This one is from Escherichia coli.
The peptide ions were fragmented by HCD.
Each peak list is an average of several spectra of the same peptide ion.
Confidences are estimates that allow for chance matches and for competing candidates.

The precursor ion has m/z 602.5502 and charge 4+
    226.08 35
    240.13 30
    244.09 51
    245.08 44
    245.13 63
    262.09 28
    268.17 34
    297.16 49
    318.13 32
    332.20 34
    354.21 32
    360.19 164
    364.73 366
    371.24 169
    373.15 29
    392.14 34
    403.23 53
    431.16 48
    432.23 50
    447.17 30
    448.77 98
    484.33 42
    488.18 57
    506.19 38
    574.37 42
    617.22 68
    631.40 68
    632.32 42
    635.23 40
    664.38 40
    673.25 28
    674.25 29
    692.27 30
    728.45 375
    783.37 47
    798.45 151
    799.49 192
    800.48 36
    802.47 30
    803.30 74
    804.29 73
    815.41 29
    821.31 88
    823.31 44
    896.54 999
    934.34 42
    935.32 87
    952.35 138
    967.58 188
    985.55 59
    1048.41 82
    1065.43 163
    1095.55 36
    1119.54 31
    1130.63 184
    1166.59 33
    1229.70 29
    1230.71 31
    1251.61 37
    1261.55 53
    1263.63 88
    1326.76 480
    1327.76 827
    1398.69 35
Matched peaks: b2-H2O (226.08), internal APA (240.13), b2 (244.09), internal DE (245.08), internal MI (245.13), internal WM (318.13), y3-NH3 (354.21), y6 2+ (364.73), y3 (371.24), b3-H2O (373.15), internal FDE (392.14), internal DEW (431.16), internal EWM (447.17), y8 2+ (448.77), y4 (484.33), b4-H2O (488.18), b4 (506.19), b5-H2O (617.22), y5 (631.40), b5 (635.23), y6 (728.45), b6-H2O (803.30), b6-NH3 (804.29), b6 (821.31), y8 (896.54), b7-H2O (934.34), b7-NH3 (935.32), b7 (952.35), y9 (967.58), b8-NH3 (1048.41), b8 (1065.43), y10 (1130.63), y11 (1229.70), y11 isotope (1230.71)
Best candidate: ENFDEWMIP(+15.99)VYAPAPFIPVR (prob. 95%)
Mods: oxidation on P9
Theoretical neutral mass: 2406.1718 Da
Matched intensity: 58%
Backbone bonds with an ion: 14 of 19
Protein: Succinylornithine transaminase (astC, P77581)
Position in protein: 8-27
Taxon: Escherichia coli